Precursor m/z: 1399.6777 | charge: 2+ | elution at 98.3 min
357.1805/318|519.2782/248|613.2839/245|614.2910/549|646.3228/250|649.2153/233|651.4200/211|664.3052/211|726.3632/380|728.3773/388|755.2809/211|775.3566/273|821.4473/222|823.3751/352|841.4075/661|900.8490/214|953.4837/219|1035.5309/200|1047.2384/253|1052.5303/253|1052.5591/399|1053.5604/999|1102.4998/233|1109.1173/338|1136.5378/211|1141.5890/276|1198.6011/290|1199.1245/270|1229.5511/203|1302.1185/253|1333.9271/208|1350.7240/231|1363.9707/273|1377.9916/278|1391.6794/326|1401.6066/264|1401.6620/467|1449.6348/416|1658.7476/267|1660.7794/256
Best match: ASEDPLLN[Deamidated]LVSPLGC[Propionamide]EVDVEEGDLGR
Match confidence: 45%
Competing matches: anything else (prob. 55%)
Assigned peaks: 613.2839 (b(6)), 646.3228 (y(6)), 726.3632 (b(7)), 775.3566 (y(7)), 823.3751 (b(8)-18), 841.4075 (b(8)), 1035.5309 (b(10)-18), 1053.5604 (b(10)), 1198.6011 (y(22)^2), 1350.7240 (b(13)), 1658.7476 (y(15))

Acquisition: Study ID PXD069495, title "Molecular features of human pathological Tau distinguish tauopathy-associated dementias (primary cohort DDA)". The sample was sourced from Homo sapiens. The sample: material: cerebral cortex; clinical group: chronic traumatic encephalopathy; extract: sarkosyl-insoluble fraction. Enzyme: trypsin. Mass spectrometer used: timsTOF Pro.